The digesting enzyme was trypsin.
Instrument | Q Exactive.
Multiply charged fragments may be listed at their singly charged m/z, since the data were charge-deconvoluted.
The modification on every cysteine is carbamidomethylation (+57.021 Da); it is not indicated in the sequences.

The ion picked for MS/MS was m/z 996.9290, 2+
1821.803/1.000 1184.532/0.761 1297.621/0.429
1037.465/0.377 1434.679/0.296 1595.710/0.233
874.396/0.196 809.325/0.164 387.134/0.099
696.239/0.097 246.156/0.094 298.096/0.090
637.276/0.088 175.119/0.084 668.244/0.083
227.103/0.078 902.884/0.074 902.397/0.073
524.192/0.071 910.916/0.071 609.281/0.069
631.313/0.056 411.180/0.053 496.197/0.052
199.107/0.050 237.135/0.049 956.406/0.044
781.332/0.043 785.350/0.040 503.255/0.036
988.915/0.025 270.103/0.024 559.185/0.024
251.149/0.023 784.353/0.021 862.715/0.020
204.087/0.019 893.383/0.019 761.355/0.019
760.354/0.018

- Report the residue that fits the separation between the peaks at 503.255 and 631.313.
  Gap: 128.058 | Match: glutamine (Q) | Residue mass: 128.059

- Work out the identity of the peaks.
    1184.532 y9
  1297.621 y10
  1037.465 y8
  1434.679 y11
  874.396 y7
  809.325 b7
  387.134 int PEC
  696.239 b6
  246.156 y2
  298.096 int CH
  637.276 int PECHL
  175.119 y1
  668.244 a6
  227.103 int PE
  902.397 y14-NH3++
  524.192 int PECH
  910.916 y14++
  631.313 y5
  411.180 int CHL
  199.107 int PE-CO
  956.406 b8
  781.332 a7
  503.255 y4
  270.103 int CH-CO
  559.185 b5
  251.149 int HL
  760.354 y6

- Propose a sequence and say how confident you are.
  GDPECHLFYNEQQEAR (prob. 99%)

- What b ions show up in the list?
  b5, b6, b7 and b8.

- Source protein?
  Insulin-like growth factor-binding protein 2 (IGFBP2, P18065), residues 302 to 317.

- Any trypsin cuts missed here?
  None present.